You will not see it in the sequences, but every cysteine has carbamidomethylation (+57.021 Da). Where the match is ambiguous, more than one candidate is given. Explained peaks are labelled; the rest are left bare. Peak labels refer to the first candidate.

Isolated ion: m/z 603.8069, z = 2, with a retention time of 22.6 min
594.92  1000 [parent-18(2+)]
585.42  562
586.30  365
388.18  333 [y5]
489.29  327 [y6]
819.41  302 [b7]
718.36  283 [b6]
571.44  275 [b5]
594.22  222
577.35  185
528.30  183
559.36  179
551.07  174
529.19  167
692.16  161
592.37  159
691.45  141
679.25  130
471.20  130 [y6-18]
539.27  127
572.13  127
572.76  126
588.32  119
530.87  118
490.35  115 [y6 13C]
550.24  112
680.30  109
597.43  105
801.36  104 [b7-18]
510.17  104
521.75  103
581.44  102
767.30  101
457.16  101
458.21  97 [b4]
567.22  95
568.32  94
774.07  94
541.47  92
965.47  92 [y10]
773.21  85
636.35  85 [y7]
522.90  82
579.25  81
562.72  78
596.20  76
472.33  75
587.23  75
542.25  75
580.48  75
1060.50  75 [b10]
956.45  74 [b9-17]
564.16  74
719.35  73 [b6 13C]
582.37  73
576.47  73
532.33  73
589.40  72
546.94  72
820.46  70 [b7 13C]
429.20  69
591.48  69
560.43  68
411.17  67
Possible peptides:
1. LKESLM[Oxidation]TPGSGA (prob. 0.99)
Mods: oxidation on M6; Theoretical neutral mass: 1205.5962 Da; Mass error: +2.5 ppm; Intensity explained: 37%; Cleavage: one end was not made by the enzyme; Residues the ladder does not order: L1-K2, E3-S4, P8-S10, G11-A12

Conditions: Conditions of this sample: run type: standard; material: synthetic tryptic peptide pool. Mass spectrometer: Orbitrap Fusion ETD. Fragmentation method: CID. Fragment masses are of low resolution, good to about 0.5 m/z. The sample consists of synthetic peptides.